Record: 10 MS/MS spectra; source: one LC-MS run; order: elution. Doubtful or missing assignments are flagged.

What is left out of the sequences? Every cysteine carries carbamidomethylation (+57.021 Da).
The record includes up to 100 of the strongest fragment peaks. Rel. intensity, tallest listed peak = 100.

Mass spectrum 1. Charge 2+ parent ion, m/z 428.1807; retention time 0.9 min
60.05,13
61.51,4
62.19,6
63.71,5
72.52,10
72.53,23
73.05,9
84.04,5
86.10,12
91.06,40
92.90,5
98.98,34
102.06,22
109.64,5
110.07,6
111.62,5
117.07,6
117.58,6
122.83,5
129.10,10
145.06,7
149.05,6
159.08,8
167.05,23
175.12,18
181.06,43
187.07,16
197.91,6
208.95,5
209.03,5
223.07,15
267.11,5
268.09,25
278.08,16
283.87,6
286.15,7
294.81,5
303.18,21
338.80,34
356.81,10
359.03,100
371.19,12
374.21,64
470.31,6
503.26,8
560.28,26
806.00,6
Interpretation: unidentified

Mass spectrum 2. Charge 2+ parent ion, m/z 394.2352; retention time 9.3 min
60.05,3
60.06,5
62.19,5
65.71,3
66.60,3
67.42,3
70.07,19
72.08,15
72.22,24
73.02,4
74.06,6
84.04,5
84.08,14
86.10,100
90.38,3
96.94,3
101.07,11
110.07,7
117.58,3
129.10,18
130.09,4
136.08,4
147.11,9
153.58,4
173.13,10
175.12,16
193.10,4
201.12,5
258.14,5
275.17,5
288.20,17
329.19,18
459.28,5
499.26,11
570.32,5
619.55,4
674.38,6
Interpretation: LSQALQK
Est. probability: 0.90
Cleavages seen: 4 of 6
Assigned peaks: y1 (147.11), y2 (275.17), y6 (674.38), b2 (201.12), y1-H2O (129.10), y1-NH3 (130.09), y2-NH3 (258.14), y5-NH3 (570.32), a2 (173.13), imm S (60.05), imm Q-NH3 (84.04), imm K-NH3 (84.08), imm L/I (86.10), imm Q (101.07)

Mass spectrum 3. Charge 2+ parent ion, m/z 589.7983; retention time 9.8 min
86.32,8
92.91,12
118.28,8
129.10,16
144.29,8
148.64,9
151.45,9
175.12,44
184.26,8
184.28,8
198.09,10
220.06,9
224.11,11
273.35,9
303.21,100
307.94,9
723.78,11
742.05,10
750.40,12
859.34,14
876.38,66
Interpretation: no confident match

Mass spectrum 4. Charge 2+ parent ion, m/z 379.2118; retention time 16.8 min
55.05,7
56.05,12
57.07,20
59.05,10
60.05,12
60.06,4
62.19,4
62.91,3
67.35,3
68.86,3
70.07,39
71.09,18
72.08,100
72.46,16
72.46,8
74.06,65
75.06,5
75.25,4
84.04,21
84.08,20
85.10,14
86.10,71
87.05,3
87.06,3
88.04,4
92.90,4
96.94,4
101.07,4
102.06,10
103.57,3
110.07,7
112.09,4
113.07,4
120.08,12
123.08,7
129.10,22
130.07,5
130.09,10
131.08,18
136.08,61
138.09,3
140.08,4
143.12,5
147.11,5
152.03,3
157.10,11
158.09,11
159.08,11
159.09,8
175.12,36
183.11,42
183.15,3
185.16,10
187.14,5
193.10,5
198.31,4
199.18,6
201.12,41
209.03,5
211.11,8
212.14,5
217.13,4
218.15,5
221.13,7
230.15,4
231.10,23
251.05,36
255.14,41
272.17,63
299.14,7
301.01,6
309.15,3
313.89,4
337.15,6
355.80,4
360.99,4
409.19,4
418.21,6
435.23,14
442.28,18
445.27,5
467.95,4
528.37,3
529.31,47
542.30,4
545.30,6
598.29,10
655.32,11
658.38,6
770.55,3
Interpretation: EVSGIPR
Est. probability: 0.30
Also possible: something unlisted, 0.70
Assigned peaks: y1 (175.12), y2 (272.17), y4 (442.28), y5 (529.31), y1-NH3 (158.09), y2-NH3 (255.14), b2-H2O (211.11), a1 (102.06), a2 (201.12), imm S (60.05), imm P (70.07), imm V (72.08), imm E-H2O (84.04), imm L/I (86.10), imm R-NH3 (112.09)

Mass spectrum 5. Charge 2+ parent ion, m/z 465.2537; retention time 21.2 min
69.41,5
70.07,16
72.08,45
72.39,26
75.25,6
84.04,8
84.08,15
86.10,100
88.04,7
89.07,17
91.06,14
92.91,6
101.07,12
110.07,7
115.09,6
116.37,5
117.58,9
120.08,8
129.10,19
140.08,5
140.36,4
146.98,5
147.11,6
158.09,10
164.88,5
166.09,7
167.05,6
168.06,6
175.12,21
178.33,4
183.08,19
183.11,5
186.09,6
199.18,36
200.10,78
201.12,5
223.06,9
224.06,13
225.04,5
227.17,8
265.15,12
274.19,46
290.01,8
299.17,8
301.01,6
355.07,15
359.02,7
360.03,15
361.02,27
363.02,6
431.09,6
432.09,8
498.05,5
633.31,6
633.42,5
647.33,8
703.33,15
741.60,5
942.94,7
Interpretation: unidentified

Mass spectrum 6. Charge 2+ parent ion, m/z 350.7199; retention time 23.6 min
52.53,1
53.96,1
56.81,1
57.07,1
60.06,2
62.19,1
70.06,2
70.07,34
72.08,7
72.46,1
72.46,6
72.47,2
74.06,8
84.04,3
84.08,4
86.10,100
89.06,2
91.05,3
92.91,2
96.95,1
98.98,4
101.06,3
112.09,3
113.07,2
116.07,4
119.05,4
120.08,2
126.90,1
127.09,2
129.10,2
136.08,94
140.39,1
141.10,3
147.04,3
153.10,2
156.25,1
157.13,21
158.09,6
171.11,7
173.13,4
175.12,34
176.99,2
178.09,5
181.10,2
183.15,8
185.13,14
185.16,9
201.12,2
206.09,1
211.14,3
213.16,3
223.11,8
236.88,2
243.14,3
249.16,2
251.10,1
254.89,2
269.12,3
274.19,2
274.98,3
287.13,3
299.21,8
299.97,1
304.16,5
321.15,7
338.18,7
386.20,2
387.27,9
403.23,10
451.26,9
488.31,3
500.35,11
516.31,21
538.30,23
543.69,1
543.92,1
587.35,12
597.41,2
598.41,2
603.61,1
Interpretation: IALGQAK
Est. probability: 0.25
Also possible: something unlisted, 0.75
Assigned peaks: y4 (403.23), y5 (516.31), y6 (587.35), b2 (185.13), y1-H2O (129.10), y2-NH3 (201.12), y4-NH3 (386.20), a2 (157.13), imm Q-NH3 (84.04), imm K-NH3 (84.08), imm L/I (86.10)

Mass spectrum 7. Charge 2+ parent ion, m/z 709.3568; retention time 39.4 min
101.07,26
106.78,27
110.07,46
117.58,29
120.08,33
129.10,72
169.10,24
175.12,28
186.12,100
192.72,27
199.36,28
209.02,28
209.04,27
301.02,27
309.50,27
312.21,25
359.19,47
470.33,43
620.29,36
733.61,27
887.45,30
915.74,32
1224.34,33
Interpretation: no reliable match

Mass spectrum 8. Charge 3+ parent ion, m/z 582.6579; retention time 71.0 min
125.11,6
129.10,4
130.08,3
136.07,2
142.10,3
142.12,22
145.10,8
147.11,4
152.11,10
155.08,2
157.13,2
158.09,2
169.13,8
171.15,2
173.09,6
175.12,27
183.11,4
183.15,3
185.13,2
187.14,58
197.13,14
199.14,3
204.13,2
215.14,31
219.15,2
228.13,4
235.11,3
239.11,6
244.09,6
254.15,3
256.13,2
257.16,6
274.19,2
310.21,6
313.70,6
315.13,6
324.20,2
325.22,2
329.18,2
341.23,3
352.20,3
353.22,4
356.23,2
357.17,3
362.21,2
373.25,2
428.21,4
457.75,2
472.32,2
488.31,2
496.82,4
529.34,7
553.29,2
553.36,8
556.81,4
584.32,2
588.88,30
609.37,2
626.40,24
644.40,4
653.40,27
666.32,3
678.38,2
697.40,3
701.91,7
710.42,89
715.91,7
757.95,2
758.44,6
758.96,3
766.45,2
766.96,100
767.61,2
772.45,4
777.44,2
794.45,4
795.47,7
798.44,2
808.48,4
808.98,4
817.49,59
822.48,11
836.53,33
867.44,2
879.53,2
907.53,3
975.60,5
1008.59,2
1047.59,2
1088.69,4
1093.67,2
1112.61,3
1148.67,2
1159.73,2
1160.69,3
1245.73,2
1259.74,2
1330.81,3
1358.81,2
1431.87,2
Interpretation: TATLFVPTHVEGFVVK with an M+1 precursor
Est. probability: 0.30
Also possible: TPGATTEGLSTILLLMK, 0.05; something unlisted, 0.65
Assigned peaks, assuming the first: y1 (147.11), y6 (678.38), y7 (777.44), y8 2+ (457.75), y10 (1112.61), y10 2+ (556.81), b2 (173.09), y1-H2O (129.10), y1-NH3 (130.08), b2-H2O (155.08), b3-H2O (256.13), a2 (145.10)
Probable co-eluting peptide: LTINEALRPIPGVVVR, charge 3, m/z 583.02; its peaks: y1 (175.12), b2 (215.14), y2 (274.19), y3 (373.25), y4 (472.32), y5 (529.34), y6 (626.40), y8 (836.53)

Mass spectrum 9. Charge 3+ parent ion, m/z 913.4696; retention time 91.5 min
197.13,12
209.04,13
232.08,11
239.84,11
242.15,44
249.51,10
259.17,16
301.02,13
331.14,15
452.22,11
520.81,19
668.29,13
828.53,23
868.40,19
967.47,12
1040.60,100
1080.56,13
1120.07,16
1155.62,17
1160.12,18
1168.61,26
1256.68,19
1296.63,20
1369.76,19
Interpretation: none found

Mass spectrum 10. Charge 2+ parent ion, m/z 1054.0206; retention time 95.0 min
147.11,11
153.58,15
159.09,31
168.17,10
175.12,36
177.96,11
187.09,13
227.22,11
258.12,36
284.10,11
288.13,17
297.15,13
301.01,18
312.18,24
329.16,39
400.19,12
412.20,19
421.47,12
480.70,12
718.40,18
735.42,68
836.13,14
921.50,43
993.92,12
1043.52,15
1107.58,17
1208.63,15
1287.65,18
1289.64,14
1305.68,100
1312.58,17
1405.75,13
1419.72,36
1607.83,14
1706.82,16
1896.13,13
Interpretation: no peptide assigned

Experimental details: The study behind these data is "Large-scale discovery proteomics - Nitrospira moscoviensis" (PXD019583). Species sampled: Nitrospira moscoviensis. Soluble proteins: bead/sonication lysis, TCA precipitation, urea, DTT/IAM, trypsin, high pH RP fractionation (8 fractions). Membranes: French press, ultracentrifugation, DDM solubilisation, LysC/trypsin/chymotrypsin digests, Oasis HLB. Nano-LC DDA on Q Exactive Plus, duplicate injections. Sample details: run type: fraction series; strain: M-1; genome: NZ_CP011801.1; material: cells; medium: NOB mineral salts medium with nitrite; setting: membrane bioreactor, steady state; extract: soluble protein fraction, high pH reversed-phase fractionated; fraction: high pH fraction 8. Peptides were generated by digestion with trypsin.